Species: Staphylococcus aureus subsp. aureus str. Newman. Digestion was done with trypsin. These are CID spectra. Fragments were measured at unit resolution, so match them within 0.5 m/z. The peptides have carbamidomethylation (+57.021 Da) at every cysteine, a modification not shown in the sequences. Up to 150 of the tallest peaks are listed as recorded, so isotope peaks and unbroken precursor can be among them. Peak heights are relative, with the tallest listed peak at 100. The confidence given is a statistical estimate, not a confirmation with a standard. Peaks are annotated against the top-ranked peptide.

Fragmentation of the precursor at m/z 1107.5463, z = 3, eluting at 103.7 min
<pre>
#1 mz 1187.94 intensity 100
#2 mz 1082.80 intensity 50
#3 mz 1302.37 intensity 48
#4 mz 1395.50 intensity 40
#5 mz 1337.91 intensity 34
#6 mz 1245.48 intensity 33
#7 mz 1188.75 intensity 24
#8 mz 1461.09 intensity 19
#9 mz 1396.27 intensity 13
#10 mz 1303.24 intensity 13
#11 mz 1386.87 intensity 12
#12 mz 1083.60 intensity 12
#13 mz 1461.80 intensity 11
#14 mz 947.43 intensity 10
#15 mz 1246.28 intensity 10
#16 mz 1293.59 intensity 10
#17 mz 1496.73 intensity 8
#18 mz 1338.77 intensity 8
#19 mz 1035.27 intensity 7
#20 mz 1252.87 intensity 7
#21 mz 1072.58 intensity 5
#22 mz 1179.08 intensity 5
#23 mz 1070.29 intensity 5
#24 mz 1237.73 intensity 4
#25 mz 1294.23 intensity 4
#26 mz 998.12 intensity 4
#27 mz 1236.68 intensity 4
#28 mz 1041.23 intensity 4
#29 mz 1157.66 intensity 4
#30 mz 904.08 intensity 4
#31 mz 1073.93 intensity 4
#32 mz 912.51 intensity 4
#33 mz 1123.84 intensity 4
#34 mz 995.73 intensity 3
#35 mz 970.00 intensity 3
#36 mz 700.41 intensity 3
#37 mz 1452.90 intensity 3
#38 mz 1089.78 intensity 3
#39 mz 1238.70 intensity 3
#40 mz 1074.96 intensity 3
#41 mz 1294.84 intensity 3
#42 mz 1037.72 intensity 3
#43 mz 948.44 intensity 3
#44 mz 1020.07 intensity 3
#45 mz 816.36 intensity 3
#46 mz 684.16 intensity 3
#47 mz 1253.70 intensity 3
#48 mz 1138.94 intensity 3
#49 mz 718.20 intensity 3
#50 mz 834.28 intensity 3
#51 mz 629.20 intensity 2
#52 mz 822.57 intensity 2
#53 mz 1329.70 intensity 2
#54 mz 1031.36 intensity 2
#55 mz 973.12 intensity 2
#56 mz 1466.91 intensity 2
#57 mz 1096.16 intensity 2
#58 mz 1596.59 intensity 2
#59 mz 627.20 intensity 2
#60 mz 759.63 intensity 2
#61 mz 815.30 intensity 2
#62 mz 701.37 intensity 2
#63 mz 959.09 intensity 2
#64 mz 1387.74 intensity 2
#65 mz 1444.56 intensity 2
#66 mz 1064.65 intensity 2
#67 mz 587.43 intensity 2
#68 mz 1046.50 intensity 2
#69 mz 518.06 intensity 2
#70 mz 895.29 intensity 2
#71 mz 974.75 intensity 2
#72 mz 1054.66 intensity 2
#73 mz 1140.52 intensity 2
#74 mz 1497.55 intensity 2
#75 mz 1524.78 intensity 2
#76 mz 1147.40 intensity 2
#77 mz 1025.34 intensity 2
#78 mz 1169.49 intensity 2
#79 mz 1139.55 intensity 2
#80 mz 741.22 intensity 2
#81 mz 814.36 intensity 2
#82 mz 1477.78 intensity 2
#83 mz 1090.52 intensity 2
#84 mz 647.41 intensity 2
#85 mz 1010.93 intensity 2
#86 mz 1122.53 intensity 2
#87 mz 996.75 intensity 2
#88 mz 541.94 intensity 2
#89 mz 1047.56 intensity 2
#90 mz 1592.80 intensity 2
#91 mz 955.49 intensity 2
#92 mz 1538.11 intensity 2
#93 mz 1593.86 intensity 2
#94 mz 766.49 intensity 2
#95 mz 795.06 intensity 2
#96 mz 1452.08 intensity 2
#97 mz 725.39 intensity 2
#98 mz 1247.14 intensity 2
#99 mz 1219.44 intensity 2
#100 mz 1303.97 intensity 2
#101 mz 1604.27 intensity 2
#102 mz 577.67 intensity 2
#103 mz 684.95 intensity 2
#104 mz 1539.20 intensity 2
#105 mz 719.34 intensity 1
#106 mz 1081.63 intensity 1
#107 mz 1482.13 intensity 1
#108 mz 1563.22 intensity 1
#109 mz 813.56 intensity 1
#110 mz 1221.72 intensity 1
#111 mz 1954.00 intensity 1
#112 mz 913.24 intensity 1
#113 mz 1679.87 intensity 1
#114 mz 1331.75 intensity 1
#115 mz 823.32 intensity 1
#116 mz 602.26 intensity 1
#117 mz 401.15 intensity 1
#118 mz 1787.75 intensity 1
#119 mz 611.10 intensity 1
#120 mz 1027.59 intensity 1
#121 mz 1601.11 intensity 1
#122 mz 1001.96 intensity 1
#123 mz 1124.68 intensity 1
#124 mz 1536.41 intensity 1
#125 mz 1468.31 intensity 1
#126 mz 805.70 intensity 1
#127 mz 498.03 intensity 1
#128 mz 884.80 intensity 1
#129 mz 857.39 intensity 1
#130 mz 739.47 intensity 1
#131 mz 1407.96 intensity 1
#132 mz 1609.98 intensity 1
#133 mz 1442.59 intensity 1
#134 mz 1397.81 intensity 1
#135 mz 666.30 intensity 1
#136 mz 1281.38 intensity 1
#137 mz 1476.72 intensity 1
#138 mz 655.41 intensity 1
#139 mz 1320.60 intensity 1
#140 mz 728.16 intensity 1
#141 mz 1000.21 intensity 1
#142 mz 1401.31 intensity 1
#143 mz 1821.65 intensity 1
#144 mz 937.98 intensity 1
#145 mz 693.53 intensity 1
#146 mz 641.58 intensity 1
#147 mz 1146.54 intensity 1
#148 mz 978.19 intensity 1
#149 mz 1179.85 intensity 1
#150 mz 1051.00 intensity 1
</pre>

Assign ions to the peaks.
995.73 is y9+ | 1252.87 is y12+ +VAS | 627.20 is y12++ | 822.57 is y15++ +YLD | 904.08 is y16++ +Y | 1187.94 is y21++ | 1245.48 is y22++ +D | 1302.37 is y23++ +N | 1337.91 is y24++ +A | 1395.50 is y25++ +D | 1461.09 is y26++ +M | 998.12 is y27+++ +A | 947.43 is b9+ | 1157.66 is b11+ +PI | 700.41 is b7-H2O+ | 1237.73 is b12-NH3+ | 1082.80 is y10+ or y19++ | 1293.59 is y23-H2O++ or y23-NH3++ | 1496.73 is b14-H2O+ or y27++ | 948.44 is b9+ 13C | 996.75 is y9+ 13C | 1238.70 is b12-NH3+ 13C | 1253.70 is y12+ 13C

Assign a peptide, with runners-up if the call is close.
1. ISEAMDANDPIPEMYYLDVASPGAERPIKK [confident, 99%]